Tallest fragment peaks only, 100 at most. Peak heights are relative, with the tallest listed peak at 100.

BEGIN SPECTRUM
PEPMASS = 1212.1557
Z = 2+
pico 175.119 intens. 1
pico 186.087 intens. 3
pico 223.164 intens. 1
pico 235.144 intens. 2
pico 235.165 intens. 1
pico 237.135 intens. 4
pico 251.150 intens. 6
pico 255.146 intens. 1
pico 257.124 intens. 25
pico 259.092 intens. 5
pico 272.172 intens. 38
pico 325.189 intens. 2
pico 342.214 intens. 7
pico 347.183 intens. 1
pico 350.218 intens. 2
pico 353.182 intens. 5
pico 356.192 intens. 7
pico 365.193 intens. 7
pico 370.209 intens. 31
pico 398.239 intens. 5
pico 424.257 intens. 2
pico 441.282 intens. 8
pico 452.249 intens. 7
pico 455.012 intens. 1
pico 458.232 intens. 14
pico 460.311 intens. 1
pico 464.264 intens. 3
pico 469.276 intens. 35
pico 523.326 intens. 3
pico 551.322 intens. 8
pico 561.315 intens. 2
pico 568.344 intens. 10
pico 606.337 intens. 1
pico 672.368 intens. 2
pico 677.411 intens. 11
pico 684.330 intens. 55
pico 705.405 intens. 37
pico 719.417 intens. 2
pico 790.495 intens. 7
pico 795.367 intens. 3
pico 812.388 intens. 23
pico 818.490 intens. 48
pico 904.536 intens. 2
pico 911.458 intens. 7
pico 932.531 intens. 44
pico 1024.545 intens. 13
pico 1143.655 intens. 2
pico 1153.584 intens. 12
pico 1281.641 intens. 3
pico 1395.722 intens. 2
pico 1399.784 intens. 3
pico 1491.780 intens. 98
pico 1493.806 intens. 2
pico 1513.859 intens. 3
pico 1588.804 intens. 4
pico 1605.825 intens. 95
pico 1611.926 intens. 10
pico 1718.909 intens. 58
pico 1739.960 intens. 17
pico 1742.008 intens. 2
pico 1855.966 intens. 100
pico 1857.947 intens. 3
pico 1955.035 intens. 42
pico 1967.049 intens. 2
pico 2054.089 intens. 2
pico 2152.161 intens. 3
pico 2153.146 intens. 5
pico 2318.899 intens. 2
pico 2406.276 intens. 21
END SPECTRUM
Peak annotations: y1 (175.119), b2 (186.087), internal VH (237.135), internal HL (251.150), y2-NH3 (255.146), b3 (257.124), y2 (272.172), internal LNP (325.189), a4 (342.214), internal VHL (350.218), b4-NH3 (353.182), internal HLN (365.193), b4 (370.209), internal NALV (398.239), a5 (441.282), b5-NH3 (452.249), y4 (458.232), internal VHLN (464.264), b5 (469.276), b6-NH3 (551.322), b6 (568.344), a7 (677.411), y6 (684.330), b7 (705.405), a8 (790.495), y7-NH3 (795.367), y7 (812.388), b8 (818.490), a9 (904.536), y8 (911.458), b9 (932.531), y9 (1024.545), y10 (1153.584), y11 (1281.641), y13 (1491.780), y14-NH3 (1588.804), y14 (1605.825), b15 (1611.926), y15 (1718.909), y16 (1855.966), y17 (1955.035), y18 (2054.089), b20 (2152.161)
Rank 1: ANALVVHLNPLQELVQPEGEPR
Match probability: 0.99
Alternative assignments: n/a
Mods: none
Calculated monoisotopic mass: 2422.2969 Da
Share of listed intensity explained: 91%
Bonds covered: 17 of 21
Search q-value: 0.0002
Observed mass: 2422.297 Da
Residues the ladder does not order: A1-N2, P10-L11, P17-E18, G19-E20

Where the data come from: The sample under study is from Nitrososphaera viennensis EN76. Digestion: trypsin. Mass spectrometer: Q Exactive Plus. Where isotope peaks gave a fragment's charge, it was converted to its singly charged m/z.